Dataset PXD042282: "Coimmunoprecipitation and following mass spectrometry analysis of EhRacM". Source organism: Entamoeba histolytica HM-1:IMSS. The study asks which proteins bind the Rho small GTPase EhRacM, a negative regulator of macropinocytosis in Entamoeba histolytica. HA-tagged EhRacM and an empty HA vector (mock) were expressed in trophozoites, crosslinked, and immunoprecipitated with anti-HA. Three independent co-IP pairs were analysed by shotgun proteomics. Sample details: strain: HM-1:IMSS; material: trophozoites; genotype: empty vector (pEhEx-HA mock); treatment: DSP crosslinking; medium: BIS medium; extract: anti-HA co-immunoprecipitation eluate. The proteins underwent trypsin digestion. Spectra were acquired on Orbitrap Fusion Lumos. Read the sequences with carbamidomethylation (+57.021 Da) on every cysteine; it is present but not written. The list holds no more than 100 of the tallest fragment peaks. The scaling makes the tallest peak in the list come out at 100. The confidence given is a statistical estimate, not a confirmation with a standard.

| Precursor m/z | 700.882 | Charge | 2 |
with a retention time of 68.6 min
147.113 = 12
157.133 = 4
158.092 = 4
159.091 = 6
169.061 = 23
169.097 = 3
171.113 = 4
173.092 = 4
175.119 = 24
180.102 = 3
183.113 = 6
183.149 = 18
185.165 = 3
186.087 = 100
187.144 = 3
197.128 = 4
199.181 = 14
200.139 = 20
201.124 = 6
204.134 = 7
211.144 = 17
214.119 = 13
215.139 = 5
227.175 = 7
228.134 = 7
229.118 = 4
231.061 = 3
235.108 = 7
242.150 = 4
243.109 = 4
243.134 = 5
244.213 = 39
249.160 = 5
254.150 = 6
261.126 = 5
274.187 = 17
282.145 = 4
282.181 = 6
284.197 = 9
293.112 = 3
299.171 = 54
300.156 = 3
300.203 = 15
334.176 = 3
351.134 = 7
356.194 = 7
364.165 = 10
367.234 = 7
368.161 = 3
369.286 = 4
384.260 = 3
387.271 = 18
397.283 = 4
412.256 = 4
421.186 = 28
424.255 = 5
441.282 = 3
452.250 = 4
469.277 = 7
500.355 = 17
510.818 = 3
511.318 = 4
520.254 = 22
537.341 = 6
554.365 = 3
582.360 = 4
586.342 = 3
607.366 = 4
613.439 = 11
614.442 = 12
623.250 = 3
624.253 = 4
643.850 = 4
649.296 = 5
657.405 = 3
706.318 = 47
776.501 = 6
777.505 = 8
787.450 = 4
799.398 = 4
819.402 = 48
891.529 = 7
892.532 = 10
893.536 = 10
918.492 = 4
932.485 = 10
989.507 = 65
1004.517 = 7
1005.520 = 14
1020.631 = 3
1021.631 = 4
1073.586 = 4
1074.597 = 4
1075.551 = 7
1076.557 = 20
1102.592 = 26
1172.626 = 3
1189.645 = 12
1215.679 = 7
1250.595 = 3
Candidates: {"GQLIGIIGEVGCGK": "99%"}
Modified residues: only the fixed ones
Theoretical neutral mass: 1399.7493 Da
Cleavages seen: 12 of 13
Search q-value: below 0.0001
Protein's organism: Entamoeba histolytica
Observed mass: 1399.749 Da
Stretches of unproven order: G1-Q2
Explained peaks:
147.113  y1
204.134  y2
364.165  y3
421.186  y4
520.254  y5
649.296  y6
706.318  y7
819.402  y8
932.485  y9
989.507  y10
1102.592  y11
1215.679  y12
186.087  b2
299.171  b3
412.256  b4
469.277  b5
582.360  b6
169.061  b2-NH3
282.145  b3-NH3
452.250  b5-NH3
158.092  a2
384.260  a4
441.282  a5
554.365  a6
171.113  int IG
199.181  int LI-CO
201.124  int EV-CO
227.175  int LI
229.118  int EV
242.150  int QL
284.197  int LIG
300.156  int IGE
397.283  int LIGI